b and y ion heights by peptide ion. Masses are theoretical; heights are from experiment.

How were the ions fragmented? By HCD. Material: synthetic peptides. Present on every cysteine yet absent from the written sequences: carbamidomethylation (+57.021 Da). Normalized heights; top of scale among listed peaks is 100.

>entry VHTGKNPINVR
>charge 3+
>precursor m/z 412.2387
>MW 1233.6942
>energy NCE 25
       MZ intensity assignment
 175.1190         9       y1+
 237.1346        78       b2+
 262.1530         1      b5++
 274.1874         6       y2+
 299.6872        95      y5++
 319.1745         8      b6++
 338.1823         9       b3+
 356.7086         7      y6++
 367.7008         8      b7++
 388.2303       100       y3+
 395.2037         2       b4+
 420.7561        10      y7++
 424.2429         5      b8++
 449.2669        13      y8++
 499.7907        99      y9++
 501.3144        23       y4+
 523.2987        13       b5+
 568.3202        13     y10++
 598.3671        95       y5+
 637.3416         7       b6+
 712.4100        22       y6+
$$$$

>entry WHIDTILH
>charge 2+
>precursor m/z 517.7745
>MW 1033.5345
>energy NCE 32
       MZ intensity assignment
 156.0768       100       y1+
 269.1608        27       y2+
 324.1455        52       b2+
 382.2449         2       y3+
 424.7349        40      y7++
 437.2296        13       b3+
 483.2926         5       y4+
 598.3195        13       y5+
 653.3042         7       b5+
 711.4036        28       y6+
 766.3882         9       b6+
 848.4625         4       y7+
 879.4723         4       b7+
$$$$

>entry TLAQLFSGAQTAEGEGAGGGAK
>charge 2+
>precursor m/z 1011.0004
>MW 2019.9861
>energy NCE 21
       MZ intensity assignment
 147.1128         7       y1+
 215.1390        14       b2+
 218.1499         2       y2+
 275.1714         4       y3+
 286.1761         7       b3+
 332.1928         8       y4+
 389.2143        25       y5+
 414.2347        29       b4+
 460.2514         9       y6+
 517.2729        35       y7+
 527.3188        52       b5+
 646.3155         5       y8+
 674.3872        47       b6+
 703.3369        49       y9+
 747.8446         4     y17++
 761.4192        27       b7+
 804.3867         6     y18++
 818.4407         7       b8+
 832.3795        37      y10+
 868.4159        39     y19++
 889.4778        25       b9+
 903.4166        40      y11+
 903.9345        50     y20++
 960.4765         3     y21++
1004.4644        59      y12+
1017.5364        27      b10+
1118.5841        15      b11+
1132.5229        47      y13+
1189.6212        10      b12+
1203.5601        23      y14+
1260.5815        68      y15+
1318.6637        17      b13+
1347.6135       100      y16+
1375.6852         3      b14+
1494.6819        79      y17+
1504.7278        14      b15+
1561.7493         4      b16+
1607.7660        25      y18+
1632.7864         8      b17+
1735.8246         3      y19+
1806.8617         2      y20+
1874.8879         3      b21+
$$$$

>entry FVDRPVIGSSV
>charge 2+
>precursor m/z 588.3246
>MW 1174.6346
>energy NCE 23
       MZ intensity assignment
 118.0863        14       y1+
 205.1183        84       y2+
 247.1441        25       b2+
 292.1503        16       y3+
 349.1718        18       y4+
 362.1711         4       b3+
 414.2423         8      b7++
 442.7531         9      b8++
 462.2558        34       y5+
 486.2691        28      b9++
 518.2722        15       b4+
 529.7851        24     b10++
 658.3770         8       y7+
 714.3933        61       b6+
 814.4781         6       y8+
 827.4774       100       b7+
 884.4988        48       b8+
 929.5051        62       y9+
 971.5309        92       b9+
1028.5735         6      y10+
1058.5629        37      b10+
$$$$

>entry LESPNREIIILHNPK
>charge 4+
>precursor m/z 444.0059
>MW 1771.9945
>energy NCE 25
       MZ intensity assignment
 147.1128         8       y1+
 243.1339        25       b2+
 244.1656         4       y2+
 248.1373         4      y4++
 304.6794         2      y5++
 358.2085         8       y3+
 361.2214        11      y6++
 417.7634         4      y7++
 427.2187         2       b4+
 470.2484         2      b8++
 481.9525        20    y12+++
 495.2674        24       y4+
 510.9632       100    y13+++
 526.7904         2      b9++
 553.9774        33    y14+++
 608.3515        33       y5+
 697.3628        14       b6+
 721.4355        27       y6+
 722.4252        25     y12++
 826.4053         2       b7+
 834.5196         4       y7+
 939.4894         5       b8+
$$$$

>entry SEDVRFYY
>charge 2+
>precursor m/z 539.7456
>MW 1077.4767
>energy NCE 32
       MZ intensity assignment
 182.0812        32       y1+
 217.0819        31       b2+
 294.1428         2      b5++
 332.1089        13       b3+
 345.1445         6       y2+
 587.2784        19       b5+
 648.3140        18       y4+
 734.3468        18       b6+
 747.3824        42       y5+
 862.4094       100       y6+
 897.4101        19       b7+
 991.4520         5       y7+
$$$$

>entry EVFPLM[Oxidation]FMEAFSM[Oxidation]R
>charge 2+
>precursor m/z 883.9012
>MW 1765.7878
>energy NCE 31
       MZ intensity assignment
 175.1190        10       y1+
 229.1183        85       b2+
 322.1544         6       y2+
 376.1867        11       b3+
 409.1864        30       y3+
 473.2395         5       b4+
 556.2548        24       y4+
 591.2430         7      y9++
 627.2919        37       y5+
 647.7851         5     y10++
 696.3115       100     y11++
 733.3589         4       b6+
 756.3345        44       y6+
 769.8456        50     y12++
 887.3750        50       y7+
1034.4434        70       y8+
1181.4788        35       y9+
1294.5629        11      y10+
1391.6156        26      y11+
1538.6841         2      y12+
$$$$